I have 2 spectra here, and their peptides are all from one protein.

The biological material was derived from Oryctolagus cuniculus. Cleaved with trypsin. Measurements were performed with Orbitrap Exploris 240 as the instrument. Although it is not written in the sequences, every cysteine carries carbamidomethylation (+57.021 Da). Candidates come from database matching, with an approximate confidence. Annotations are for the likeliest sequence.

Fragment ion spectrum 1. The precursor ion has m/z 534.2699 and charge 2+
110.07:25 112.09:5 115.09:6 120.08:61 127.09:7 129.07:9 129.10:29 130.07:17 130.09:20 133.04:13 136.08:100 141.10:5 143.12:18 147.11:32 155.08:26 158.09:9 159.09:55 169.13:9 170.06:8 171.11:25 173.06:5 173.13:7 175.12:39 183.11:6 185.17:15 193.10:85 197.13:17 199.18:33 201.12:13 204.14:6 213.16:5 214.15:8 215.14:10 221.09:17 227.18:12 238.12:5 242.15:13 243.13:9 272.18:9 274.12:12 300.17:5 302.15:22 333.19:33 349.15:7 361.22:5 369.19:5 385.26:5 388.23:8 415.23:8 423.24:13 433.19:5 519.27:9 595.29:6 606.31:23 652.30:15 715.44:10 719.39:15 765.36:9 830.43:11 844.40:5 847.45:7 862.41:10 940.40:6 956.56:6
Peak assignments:
  129.10 y1-H2O
  130.09 y1-NH3
  136.08 immonium Y
  147.11 y1
  159.09 immonium W
  193.10 a2
  221.09 b2
  333.19 y2
  349.15 b3
  415.23 y6-H2O++
  519.27 y3
  606.31 y4
  719.39 y5
  830.43 y6-NH3
  847.45 y6
Proposed sequence: GYQISWWK
How sure: 99%
Likely interfering peptide: IIPGFMCQGGDFTR (3+), giving y1 175.12, b2 227.18, y3 423.24, y5 595.29, y6 652.30, y8 940.40

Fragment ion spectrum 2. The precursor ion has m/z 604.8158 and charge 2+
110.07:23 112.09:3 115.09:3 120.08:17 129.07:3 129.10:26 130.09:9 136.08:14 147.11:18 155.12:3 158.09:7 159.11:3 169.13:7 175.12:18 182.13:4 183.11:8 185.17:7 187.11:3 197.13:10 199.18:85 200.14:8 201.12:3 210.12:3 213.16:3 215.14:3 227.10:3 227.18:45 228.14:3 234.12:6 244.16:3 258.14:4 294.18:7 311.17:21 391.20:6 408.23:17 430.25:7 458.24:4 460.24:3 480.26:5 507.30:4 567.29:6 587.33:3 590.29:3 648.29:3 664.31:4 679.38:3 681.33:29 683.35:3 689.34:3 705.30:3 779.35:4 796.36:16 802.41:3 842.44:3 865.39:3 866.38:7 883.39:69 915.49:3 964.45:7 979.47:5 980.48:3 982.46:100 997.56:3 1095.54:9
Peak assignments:
  112.09 immonium R-NH3
  120.08 immonium F
  158.09 y1-NH3
  159.11 internal VS-CO
  175.12 y1
  185.17 internal IV-CO
  187.11 internal VS
  199.18 a2
  213.16 internal IV
  227.18 b2
  480.26 y4
  567.29 y5
  664.31 y6-NH3
  681.33 y6
  796.36 y7
  883.39 y8
  964.45 y9-H2O
  982.46 y9
  1095.54 y10
Proposed sequence: IIVSDNSGTFR
How sure: 99%

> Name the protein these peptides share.
Neural cell adhesion molecule L1-like protein (CHL1, G1SLX1).

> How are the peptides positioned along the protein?
IIVSDNSGTFR (83-93), GYQISWWK (862-869).

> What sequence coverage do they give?
In residues: 19 of 1227, or 2%.